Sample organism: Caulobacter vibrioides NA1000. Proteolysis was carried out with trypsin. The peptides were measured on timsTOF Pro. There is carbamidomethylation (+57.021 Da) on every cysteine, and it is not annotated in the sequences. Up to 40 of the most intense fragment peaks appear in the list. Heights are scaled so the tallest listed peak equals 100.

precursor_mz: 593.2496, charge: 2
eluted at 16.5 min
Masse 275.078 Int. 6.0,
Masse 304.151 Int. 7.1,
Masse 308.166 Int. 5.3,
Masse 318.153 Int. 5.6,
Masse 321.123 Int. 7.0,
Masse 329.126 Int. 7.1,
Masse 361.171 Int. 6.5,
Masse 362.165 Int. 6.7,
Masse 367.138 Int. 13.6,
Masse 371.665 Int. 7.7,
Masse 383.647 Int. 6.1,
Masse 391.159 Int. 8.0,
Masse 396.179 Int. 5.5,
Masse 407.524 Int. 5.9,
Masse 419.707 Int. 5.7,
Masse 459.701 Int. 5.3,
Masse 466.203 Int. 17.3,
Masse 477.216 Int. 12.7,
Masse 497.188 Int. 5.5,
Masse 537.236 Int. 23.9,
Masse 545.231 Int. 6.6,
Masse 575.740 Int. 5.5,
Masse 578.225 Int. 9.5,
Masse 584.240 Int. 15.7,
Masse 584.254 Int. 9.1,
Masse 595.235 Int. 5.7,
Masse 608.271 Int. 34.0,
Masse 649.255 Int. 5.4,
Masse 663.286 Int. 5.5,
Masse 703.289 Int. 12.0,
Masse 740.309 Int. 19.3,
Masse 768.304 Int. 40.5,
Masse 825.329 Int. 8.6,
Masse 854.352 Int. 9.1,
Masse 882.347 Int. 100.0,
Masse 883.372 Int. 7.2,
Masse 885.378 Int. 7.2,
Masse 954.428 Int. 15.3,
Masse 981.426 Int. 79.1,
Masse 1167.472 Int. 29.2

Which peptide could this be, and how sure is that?
DNHVAACGGVGE
Chance of being right: 99%
Alternatives: -

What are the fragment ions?
b9: 882.347
b10: 981.426
b7: 768.304
b6: 608.271
b5: 537.236
a7: 740.309
b4: 466.203
precursor-H2O²⁺: 584.240
b3: 367.138
y6: 578.225
a9: 854.352
b8: 825.329
y3: 304.151
y4: 361.171
int CGG: 275.078
y7: 649.255

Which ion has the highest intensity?
m/z 882.347: b9, the first 9 residues (DNHVAACGG), charge 1+.

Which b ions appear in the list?
b3, b4, b5, b6, b7, b8, b9 and b10.